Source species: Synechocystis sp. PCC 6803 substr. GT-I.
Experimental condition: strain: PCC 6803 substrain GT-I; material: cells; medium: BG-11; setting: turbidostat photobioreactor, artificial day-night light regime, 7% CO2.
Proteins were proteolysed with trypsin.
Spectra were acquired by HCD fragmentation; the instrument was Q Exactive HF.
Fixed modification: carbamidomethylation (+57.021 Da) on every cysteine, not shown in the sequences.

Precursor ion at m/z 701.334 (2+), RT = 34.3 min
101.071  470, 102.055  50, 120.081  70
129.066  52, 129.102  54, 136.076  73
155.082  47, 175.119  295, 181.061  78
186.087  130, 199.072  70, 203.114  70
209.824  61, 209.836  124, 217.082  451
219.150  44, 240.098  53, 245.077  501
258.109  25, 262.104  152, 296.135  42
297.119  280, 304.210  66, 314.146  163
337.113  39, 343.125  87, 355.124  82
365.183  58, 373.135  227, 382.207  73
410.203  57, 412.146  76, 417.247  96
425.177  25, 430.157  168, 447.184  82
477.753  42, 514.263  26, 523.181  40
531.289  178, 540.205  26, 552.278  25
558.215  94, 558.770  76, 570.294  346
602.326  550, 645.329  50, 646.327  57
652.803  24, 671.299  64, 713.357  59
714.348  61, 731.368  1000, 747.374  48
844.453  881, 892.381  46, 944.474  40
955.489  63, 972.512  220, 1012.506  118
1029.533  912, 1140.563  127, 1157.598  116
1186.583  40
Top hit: N[Deamidated]EQGQIEANLER (99%)
PTMs: deamidation on N1
Chemical formula: C56H92N18O24
Monoisotopic mass: 1400.6532 Da
Share of listed intensity explained: 78%
Source protein: Slr0058 protein (slr0058, Q55149)
Order not fixed by the main ion series: N1-E2, L10-E11
Explained peaks: [(175.119, "y1 +R"), (417.247, "y3 +LE"), (531.289, "y4 +N"), (602.326, "y5 +A"), (731.368, "y6 +E"), (844.453, "y7 +I"), (972.512, "y8 +Q"), (1029.533, "y9 +G"), (1157.598, "y10 +Q"), (245.077, "b2 +N[Deamidated]E"), (373.135, "b3 +Q"), (430.157, "b4 +G"), (558.215, "b5 +Q"), (671.299, "b6 +I"), (514.263, "y4-17"), (713.357, "y6-18"), (714.348, "y6-17"), (955.489, "y8-17"), (477.753, "y8-18^2+"), (1012.506, "y9-17"), (1140.563, "y10-17"), (570.294, "y10-18^2+"), (355.124, "b3-18"), (412.146, "b4-18"), (540.205, "b5-18"), (217.082, "a2"), (186.087, "internal QG"), (240.098, "internal EQ-18"), (258.109, "internal EQ"), (314.146, "internal QGQ"), (101.071, "imm. Q"), (102.055, "imm. E")]